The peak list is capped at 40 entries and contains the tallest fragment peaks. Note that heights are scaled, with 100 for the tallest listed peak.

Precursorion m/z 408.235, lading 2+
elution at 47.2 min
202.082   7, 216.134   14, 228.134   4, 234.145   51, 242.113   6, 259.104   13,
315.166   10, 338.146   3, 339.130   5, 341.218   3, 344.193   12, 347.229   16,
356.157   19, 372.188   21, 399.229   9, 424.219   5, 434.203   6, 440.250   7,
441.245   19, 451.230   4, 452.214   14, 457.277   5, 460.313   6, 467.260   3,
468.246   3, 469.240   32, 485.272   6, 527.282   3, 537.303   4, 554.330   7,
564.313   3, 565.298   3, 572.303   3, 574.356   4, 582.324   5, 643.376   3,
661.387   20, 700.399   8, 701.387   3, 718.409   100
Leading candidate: PGSNLLSK (0.99)
PTMs: none | Matched intensity: 88% | Cleavages seen: 6 of 7 | Protein match: ATP synthase subunit 4 (CTHT_0003360, G0RZL3) | Residues: 59-66 | Protein's organism: Chaetomium thermophilum | Neutral mass: 814.455 Da | Order not fixed by the main ion series: S7-K8
Ions assigned:
202.082,internal-SN
216.134,y2-H2O
228.134,internal-NL
234.145,y2
242.113,b3
259.104,internal-GSN
315.166,internal-SNL
338.146,b4-H2O
339.130,b4-NH3
341.218,internal-NLL
347.229,y3
356.157,b4
372.188,internal-GSNL
399.229,precursor-H2O 2+
441.245,a5
451.230,b5-H2O
452.214,b5-NH3
460.313,y4
469.240,b5
554.330,a6
564.313,b6-H2O
565.298,b6-NH3
574.356,y5
582.324,b6
643.376,y6-H2O
661.387,y6
700.399,y7-H2O
701.387,y7-NH3
718.409,y7

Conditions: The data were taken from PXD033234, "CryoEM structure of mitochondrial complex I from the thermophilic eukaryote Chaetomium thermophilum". Species sampled: Thermochaetoides thermophila. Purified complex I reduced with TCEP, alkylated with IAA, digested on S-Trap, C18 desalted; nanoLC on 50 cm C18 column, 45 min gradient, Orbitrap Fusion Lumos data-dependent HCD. Sample conditions: material: purified mitochondrial complex I. Digestion enzyme: trypsin. The fragmentation method was HCD, and the measurements were made on Orbitrap Fusion Lumos.